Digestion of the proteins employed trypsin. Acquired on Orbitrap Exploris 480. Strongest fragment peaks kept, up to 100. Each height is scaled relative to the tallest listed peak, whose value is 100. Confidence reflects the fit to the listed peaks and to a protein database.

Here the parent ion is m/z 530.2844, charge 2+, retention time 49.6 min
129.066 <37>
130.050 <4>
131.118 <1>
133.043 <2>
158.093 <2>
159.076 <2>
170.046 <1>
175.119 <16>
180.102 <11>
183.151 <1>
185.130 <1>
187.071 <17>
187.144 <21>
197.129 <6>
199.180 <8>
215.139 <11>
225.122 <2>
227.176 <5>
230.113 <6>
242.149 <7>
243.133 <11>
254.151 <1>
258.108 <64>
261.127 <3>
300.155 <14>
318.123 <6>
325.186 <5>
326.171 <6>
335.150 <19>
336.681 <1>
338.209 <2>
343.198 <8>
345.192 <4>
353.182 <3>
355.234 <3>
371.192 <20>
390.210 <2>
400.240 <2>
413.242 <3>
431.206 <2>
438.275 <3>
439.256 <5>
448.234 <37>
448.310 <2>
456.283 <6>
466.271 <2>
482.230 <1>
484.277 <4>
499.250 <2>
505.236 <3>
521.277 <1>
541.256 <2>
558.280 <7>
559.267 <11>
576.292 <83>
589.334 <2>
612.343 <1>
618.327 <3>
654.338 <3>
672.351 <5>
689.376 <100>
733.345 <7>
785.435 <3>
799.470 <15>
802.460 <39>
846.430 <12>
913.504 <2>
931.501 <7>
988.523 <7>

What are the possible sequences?
AGQ[+0.9840]LLQLC[+57.0215]R
Probability: 0.99

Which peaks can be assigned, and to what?
b2 129.066
Imm-C(cam) 133.043
y1-NH3 158.093
internal-GQ[+0.9840]-CO 159.076
y1 175.119
internal-GQ[+0.9840] 187.071
internal-LL-CO 199.180
internal-Q[+0.9840]L-CO 215.139
internal-LL 227.176
a3 230.113
internal-LQ 242.149
internal-Q[+0.9840]L 243.133
b3 258.108
internal-GQ[+0.9840]L 300.155
y2-NH3 318.123
y2 335.150
y5-NH3++ 336.681
a4 343.198
y5++ 345.192
b4-H2O 353.182
internal-LLQ 355.234
b4 371.192
internal-GQ[+0.9840]LL 413.242
y3-NH3 431.206
y3 448.234
a5 456.283
b5-H2O 466.271
b5 484.277
prec-H2O++ 521.277
y4-H2O 558.280
y4-NH3 559.267
y4 576.292
y5-NH3 672.351
y5 689.376
y6-NH3 785.435
y6 802.460
y7 931.501
y8 988.523

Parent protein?
Complement C3 (LOC127354389, A0A8C4HN87), residues 1470 to 1478.

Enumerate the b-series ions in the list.
b2, b3, b4 and b5.